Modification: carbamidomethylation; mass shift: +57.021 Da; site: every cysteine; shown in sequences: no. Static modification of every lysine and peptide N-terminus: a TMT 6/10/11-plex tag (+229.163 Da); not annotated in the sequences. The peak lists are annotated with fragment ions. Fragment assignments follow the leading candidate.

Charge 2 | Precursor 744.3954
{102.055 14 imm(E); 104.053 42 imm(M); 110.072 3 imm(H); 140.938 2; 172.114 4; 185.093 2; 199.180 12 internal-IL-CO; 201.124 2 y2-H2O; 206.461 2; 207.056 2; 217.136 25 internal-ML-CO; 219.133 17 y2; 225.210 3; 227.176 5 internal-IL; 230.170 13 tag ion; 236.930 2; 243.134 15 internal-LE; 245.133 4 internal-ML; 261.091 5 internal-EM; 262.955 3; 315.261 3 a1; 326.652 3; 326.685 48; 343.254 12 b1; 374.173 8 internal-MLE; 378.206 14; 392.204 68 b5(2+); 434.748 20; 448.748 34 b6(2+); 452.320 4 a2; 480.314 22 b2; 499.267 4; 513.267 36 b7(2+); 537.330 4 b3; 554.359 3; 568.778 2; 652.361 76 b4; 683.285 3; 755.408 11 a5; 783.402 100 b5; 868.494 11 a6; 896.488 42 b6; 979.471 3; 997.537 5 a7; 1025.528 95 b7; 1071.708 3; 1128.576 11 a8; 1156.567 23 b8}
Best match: LHGDMLEMILS
Chance of being right: 99%
Lower-ranked matches: none close
Calculated monoisotopic mass: 1486.7727 Da; Mass error: +2.4 ppm; Intensity explained: 85%; Backbone bonds with an ion: 9 of 10; Order not fixed by the main ion series: L10-S11

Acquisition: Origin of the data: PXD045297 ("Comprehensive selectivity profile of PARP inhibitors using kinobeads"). Material from Homo sapiens was analysed. Sample conditions: material: lysate mix of HEK293, K-562, HepG2 cells and placenta; method: kinobeads pull-down, TMT labelled. Enzymatic digestion was performed using trypsin.